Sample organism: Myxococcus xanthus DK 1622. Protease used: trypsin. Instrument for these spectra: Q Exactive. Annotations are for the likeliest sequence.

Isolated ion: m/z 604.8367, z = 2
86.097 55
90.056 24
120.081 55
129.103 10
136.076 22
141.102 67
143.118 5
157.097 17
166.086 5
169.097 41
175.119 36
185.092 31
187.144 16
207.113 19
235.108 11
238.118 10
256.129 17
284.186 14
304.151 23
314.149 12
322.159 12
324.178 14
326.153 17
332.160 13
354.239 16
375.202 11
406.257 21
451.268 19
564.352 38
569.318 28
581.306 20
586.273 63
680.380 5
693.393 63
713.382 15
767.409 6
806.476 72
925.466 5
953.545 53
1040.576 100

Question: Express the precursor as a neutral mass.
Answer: 1207.659 Da, obtained as 2 × (m/z − 1.00728).

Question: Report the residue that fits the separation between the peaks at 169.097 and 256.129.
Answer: Difference 87.032, in line with serine (S) (residue mass 87.032).

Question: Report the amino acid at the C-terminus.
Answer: R (arginine).

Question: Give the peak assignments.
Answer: y1 +R at 175.119, y3 +YI at 451.268, y4 +L at 564.352, y5 +E at 693.393, y6 +L at 806.476, y7 +F at 953.545, y8 +S at 1040.576, y9(2+) +P at 569.318, b2 +AP at 169.097, b3 +S at 256.129, b3-H2O at 238.118, a2 at 141.102, PS-CO internal at 157.097, PS internal at 185.092, SF-CO internal at 207.113, SF internal at 235.108, PSF-H2O internal at 314.149, PSF internal at 332.160, imm. L/I at 86.097, imm. F at 120.081, imm. Y at 136.076

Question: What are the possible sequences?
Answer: APSFLELYIR
ID confidence: very high, 99%

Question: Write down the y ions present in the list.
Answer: y1, y3, y4, y5, y6, y7, y8 and y9.

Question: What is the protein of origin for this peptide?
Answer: TonB-dependent receptor (MXAN_6579, Q1CY23), residues 428 to 437.

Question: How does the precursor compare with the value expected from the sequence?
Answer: The mass error is -1.0 ppm, as the calculated m/z is 604.8373.